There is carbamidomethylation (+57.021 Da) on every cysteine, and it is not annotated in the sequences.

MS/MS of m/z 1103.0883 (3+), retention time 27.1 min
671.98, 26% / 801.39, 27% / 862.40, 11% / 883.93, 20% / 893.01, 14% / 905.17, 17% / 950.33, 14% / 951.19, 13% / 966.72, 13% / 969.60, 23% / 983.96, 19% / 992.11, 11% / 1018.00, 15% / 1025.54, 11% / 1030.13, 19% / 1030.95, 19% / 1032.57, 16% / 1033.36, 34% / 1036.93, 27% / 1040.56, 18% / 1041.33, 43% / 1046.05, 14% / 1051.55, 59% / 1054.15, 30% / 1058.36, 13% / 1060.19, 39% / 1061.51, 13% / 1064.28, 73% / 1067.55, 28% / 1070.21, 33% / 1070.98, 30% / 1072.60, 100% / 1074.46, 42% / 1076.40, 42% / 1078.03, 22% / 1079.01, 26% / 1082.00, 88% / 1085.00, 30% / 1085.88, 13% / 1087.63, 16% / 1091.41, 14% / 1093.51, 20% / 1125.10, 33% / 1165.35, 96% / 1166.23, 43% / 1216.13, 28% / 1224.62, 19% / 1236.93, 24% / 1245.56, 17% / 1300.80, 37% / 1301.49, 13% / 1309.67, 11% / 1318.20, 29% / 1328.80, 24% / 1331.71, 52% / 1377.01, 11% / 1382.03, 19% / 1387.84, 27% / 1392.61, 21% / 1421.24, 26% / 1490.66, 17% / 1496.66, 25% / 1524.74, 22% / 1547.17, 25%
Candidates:
1) ESSEEQECPCGDDEPESHIDDSDMPDGLK [0.90]
Mods: only the fixed ones | Calculated monoisotopic mass: 3306.2395 Da | Matched intensity: 16% | Protein: Uncharacterized protein (B2M23_07320, A0AAC9QTN0) | Residues: 68-96 | Neutral mass: 3306.243 Da | Stretches of unproven order: S2-Q6, E7-C8, C10-D12, E14-S17, H18-D21, S22-G27, L28-K29
Interpreted peaks:
* 671.98 = y12++
* 862.40 = y8
* 893.01 = y16++
* 950.33 = y17++
* 1058.36 = b9-H2O
* 1060.19 = y28+++
* 1076.40 = b9
* 1165.35 = y21++
* 1309.67 = y23++
* 1524.74 = b27++

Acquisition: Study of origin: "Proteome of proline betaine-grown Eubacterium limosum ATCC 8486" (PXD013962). The biological source of the sample is Eubacterium limosum. The sample: strain: ATCC 8486; material: cells; medium: defined medium with 50 mM proline betaine; treatment: growth substrate proline betaine. Proteolysis: trypsin. Instrument = Orbitrap Fusion. The fragment scans are low resolution (about ±0.5 m/z).